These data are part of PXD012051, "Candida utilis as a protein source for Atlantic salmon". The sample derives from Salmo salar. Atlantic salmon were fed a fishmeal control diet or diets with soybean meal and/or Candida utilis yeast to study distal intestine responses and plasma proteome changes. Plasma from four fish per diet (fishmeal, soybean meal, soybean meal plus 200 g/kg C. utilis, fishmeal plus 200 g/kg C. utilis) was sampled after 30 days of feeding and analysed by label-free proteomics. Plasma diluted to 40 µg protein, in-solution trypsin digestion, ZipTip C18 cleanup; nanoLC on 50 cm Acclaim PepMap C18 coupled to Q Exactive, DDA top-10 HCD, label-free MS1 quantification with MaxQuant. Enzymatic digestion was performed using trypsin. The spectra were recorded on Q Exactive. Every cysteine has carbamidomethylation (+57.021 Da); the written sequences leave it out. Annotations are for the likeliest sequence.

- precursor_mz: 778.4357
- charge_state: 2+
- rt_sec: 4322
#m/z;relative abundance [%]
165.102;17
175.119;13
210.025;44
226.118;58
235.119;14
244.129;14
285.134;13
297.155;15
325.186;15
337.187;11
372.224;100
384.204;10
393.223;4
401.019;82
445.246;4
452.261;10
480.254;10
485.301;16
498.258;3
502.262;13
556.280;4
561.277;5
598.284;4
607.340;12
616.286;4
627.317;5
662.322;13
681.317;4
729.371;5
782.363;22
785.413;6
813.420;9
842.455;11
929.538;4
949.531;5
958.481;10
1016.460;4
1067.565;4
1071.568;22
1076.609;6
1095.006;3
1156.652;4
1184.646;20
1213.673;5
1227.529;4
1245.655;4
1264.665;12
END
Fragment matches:
mz,ion
226.118,b2-18
244.129,b2
285.134,int HF
325.186,b3-18
372.224,y3
384.204,int VHF
445.246,int MTVL
452.261,a4
480.254,b4
485.301,y4
607.340,y10^2
627.317,b5
929.538,y8
958.481,b8
1071.568,b9
1076.609,y9
1156.652,a10
1184.646,b10
1213.673,y10
1264.665,b11-17
Candidate: DKVHFMTVLLPQK
P(correct): 0.99
PTMs: none | Calculated monoisotopic mass: 1554.8592 Da | Bond coverage: 7 of 12 | Neutral mass: 1554.857 Da